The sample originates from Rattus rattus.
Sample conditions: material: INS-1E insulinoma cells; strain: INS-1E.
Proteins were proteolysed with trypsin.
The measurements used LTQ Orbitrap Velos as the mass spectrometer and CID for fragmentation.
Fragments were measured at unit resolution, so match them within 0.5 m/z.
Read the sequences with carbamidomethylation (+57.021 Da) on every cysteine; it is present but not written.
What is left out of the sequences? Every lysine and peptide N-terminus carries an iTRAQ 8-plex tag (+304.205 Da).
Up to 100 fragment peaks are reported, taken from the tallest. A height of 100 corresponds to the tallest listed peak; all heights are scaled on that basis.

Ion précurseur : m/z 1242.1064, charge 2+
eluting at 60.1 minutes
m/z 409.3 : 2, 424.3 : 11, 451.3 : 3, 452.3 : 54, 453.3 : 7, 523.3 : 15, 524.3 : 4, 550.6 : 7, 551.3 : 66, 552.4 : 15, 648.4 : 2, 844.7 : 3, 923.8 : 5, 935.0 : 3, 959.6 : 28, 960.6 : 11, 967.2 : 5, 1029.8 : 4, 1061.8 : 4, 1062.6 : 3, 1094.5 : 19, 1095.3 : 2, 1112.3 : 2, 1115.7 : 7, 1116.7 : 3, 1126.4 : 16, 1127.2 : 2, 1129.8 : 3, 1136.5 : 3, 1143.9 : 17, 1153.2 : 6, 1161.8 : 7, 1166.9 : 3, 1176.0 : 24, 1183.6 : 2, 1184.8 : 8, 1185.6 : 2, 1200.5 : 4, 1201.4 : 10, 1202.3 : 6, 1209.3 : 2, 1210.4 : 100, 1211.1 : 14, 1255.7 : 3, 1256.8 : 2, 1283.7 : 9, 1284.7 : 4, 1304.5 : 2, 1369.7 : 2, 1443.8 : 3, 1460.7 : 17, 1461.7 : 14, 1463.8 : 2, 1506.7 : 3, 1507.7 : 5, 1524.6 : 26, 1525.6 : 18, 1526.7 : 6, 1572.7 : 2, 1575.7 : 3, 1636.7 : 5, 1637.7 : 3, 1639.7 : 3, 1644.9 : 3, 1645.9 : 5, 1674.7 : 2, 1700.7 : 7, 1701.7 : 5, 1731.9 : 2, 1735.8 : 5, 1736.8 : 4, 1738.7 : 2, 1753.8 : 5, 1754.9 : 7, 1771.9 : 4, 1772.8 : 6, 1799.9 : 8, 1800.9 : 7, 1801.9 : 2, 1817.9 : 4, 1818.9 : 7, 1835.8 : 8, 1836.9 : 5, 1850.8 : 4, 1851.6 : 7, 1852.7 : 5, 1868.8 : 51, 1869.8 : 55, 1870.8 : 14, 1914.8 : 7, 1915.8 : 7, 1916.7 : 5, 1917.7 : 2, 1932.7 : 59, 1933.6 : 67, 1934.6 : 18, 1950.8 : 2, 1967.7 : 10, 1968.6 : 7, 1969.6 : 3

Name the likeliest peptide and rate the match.
FVPPVDRPAPTYSNM(ox)EEVD (almost certain)

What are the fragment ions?
a1 424.3; b1 452.3; b1 iso1 453.3; a2 523.3; b2 551.3; b2 iso1 552.4; b3 648.4; b6 959.6; b6 iso1 960.6; b7 1115.7; b7 iso1 1116.7; b17^2+ 1126.4; y10 1200.5; a9 1255.7; b9 1283.7; b9 iso1 1284.7; b11-H2O 1463.8; y13-NH3 1507.7; y13 1524.6; y13 iso1 1525.6; y14 1639.7; b12 1644.9; b13 1731.9; y15 1738.7; y16 1835.8; y16 iso1 1836.9; y17-H2O 1914.8; y17 1932.7; y17 iso1 1933.6

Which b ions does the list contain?
b1, b2, b3, b6, b7, b9, b12, b13 and b17.